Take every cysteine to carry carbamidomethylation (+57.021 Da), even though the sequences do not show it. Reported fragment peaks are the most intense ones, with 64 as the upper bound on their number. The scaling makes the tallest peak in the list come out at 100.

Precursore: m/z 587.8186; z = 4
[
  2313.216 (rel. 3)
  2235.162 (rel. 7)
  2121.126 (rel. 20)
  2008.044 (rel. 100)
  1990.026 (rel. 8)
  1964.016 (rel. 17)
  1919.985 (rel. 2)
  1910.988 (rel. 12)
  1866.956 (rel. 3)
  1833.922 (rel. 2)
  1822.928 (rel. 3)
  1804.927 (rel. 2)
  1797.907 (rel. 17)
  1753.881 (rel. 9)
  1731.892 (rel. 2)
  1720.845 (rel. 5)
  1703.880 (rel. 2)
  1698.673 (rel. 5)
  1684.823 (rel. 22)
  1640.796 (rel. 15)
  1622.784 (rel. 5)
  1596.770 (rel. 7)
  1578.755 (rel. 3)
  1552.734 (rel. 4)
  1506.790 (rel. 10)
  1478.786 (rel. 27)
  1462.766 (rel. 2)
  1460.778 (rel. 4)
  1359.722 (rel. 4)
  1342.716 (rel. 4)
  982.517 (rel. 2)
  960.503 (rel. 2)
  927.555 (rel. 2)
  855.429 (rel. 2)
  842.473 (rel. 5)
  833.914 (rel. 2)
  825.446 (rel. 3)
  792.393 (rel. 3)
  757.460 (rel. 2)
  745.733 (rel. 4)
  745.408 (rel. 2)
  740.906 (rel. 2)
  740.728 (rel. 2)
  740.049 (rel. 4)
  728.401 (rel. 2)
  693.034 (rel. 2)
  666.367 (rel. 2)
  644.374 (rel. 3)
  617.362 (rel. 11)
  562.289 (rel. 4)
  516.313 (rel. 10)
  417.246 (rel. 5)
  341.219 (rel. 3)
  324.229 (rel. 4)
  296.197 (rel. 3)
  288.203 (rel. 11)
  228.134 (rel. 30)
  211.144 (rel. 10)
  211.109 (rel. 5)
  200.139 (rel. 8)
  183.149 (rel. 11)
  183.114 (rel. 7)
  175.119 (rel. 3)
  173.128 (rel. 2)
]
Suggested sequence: no peptide assigned
Neutral mass: 2347.245 Da

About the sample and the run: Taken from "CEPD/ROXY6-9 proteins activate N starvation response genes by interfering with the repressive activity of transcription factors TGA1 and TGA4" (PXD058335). Organism of origin: Arabidopsis thaliana. Sample details: strain: Col-0; material: root; treatment: biotin 150 µM, 1 h; extract: streptavidin pull-down of biotinylated proteins. Proteins were proteolysed with trypsin. Run on Q Exactive HF. Multiply charged fragments may be listed at their singly charged m/z, since the data were charge-deconvoluted.